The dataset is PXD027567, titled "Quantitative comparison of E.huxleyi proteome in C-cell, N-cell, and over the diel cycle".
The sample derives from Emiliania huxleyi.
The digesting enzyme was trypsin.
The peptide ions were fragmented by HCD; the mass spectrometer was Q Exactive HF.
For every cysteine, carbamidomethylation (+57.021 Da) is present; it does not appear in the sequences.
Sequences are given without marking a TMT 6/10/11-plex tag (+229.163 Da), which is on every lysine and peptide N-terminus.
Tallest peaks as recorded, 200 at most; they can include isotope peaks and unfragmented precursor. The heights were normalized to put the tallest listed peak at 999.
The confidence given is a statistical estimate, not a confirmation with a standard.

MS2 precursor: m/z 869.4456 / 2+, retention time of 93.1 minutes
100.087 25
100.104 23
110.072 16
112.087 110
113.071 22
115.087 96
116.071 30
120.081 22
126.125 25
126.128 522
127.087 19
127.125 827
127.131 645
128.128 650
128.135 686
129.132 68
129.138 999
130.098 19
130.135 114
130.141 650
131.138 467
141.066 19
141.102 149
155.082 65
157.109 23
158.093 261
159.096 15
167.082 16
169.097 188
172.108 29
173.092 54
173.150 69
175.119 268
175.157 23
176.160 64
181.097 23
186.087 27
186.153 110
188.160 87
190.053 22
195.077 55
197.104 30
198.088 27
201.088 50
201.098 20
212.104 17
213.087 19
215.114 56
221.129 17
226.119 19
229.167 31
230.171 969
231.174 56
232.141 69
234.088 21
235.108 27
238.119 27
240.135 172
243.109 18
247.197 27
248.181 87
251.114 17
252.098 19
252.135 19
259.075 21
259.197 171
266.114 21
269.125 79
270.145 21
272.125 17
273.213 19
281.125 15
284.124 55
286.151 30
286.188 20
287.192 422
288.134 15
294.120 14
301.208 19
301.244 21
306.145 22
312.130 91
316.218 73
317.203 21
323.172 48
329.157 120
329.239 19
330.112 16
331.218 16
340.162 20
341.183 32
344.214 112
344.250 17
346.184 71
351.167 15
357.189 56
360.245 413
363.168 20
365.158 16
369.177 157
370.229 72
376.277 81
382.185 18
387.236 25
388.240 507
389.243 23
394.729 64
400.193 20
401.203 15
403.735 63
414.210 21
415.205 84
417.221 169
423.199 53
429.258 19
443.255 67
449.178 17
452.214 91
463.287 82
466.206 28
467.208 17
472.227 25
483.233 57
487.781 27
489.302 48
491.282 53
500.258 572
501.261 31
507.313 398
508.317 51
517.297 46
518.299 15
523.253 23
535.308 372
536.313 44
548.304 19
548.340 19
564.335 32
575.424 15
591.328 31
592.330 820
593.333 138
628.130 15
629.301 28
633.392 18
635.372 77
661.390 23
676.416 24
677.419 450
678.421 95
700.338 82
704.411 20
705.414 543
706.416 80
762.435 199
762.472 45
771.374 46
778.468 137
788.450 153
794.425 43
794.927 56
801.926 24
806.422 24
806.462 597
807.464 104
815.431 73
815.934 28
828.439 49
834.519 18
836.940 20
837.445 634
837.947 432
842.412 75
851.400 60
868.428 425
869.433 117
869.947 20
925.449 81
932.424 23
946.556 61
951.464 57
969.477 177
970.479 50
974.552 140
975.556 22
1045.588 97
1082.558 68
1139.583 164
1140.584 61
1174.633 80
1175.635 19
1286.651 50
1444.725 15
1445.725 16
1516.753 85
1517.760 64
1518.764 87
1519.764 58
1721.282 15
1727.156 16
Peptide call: GTFGLTPAAEM(ox)ANGR
Estimated confidence: very high, 99%
Formula: C71[13C]4H121N20[15N]O24S; Backbone bonds with an ion: 13 of 14
Assignments: immonium R-NH3 (112.087) | immonium F (120.081) | tag reporter (126.125) | tag reporter (126.128) | tag reporter (127.125) | tag reporter (127.131) | tag reporter (128.128) | tag reporter (128.135) | tag reporter (129.132) | tag reporter (129.138) | tag reporter (130.135) | tag reporter (130.141) | tag reporter (131.138) | internal PA-CO (141.102) | y1-H2O+ (157.109) | y1-NH3+ (158.093) | y1-NH3+ M+1 (159.096) | internal PA (169.097) | internal AE-CO (173.092) | y1+ (175.119) | internal AN (186.087) | internal AE (201.088) | y2-NH3+ (215.114) | whole tag (230.171) | whole tag M+1 (231.174) | y2+ (232.141) | internal PAA (240.135) | internal ANG (243.109) | internal TPA-H2O (252.135) | a1+ (259.197) | internal TPA (270.145) | internal AAE (272.125) | b1+ (287.192) | internal TFG-H2O (288.134) | internal TFG (306.145) | y3-NH3+ (329.157) | internal TPAA (341.183) | y3+ (346.184) | a2+ (360.245) | internal PAAE (369.177) | b2-H2O+ (370.229) | b2+ (388.240) | b2+ M+1 (389.243) | y4-NH3+ (400.193) | y4+ (417.221) | y5-CH4SO+ (500.258) | y5-CH4SO+ M+1 (501.261) | a3+ (507.313) | a3+ M+1 (508.317) | b3-H2O+ (517.297) | b3-H2O+ M+1 (518.299) | b3+ (535.308) | b3+ M+1 (536.313) | a4+ (564.335) | b4+ (592.330) | b4+ M+1 (593.333) | y6-CH4SO+ (629.301) | a5+ (677.419) | a5+ M+1 (678.421) | y7-CH4SO+ (700.338) | b5+ (705.414) | b5+ M+1 (706.416) | y8-CH4SO+ (771.374) | a6+ (778.468) | b6-H2O+ (788.450) | b6+ (806.462) | b6+ M+1 (807.464) | prec-CH4SO++ (837.445) | prec-CH4SO++ M+1 (837.947) | y9-CH4SO+ (868.428) | y9-CH4SO+ M+1 (869.433) | y9+ (932.424) | a8+ (946.556) | y10-CH4SO+ (969.477) | y10-CH4SO+ M+1 (970.479) | b8+ (974.552) | b8+ M+1 (975.556) | b9+ (1045.588) | y11-CH4SO+ (1082.558) | y12-CH4SO+ (1139.583) | y12-CH4SO+ M+1 (1140.584) | b10+ (1174.633) | b10+ M+1 (1175.635) | y13-CH4SO+ (1286.651)